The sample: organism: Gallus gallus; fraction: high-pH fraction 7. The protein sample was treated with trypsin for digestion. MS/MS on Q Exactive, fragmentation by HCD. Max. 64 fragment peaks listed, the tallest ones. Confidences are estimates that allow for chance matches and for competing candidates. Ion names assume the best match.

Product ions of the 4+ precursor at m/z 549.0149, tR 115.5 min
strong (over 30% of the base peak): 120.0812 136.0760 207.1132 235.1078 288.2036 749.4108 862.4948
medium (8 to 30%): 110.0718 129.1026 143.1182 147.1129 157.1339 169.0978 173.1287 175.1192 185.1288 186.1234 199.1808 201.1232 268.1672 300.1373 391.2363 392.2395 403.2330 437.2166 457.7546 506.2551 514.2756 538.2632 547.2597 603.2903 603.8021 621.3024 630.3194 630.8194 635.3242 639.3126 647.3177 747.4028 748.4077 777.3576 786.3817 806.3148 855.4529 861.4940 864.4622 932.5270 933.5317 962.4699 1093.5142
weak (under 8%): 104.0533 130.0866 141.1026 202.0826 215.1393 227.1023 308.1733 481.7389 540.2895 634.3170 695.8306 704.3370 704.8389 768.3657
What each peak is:
175.1192: y1 +R
288.2036: y2 +I
403.2330: y3 +D
777.3576: y6 +C[Carbamidomethyl]DV
962.4699: y7 +K[Carbamidomethyl]
481.7389: y7++
1093.5142: y8 +M
547.2597: y8++
603.8021: y9++ +I
647.3177: y10++ +S
704.3370: y11++ +N
308.1733: b3 +GIH
437.2166: b4 +E
538.2632: b5 +T
639.3126: b6 +T
786.3817: b7 +F
695.8306: y11-NH3++
621.3024: b6-H2O
768.3657: b7-H2O
143.1182: a2
104.0533: immonium M
110.0718: immonium H
120.0812: immonium F
704.8389: y11++ iso1
Possible sequences:
- GIHETTFNSIMK[Carbamidomethyl]C[Carbamidomethyl]DVDIR: 0.90
Mods: carbamidomethylation on K12 and carbamidomethylation on C13
Formula: C92H149N27O31S2
Calculated monoisotopic mass: 2192.0354 Da
Explained intensity: 40%
Cleavages seen: 13 of 17
Measured neutral mass: 2192.030 Da
Residues whose order the peaks leave open: G1-H3, C13-V15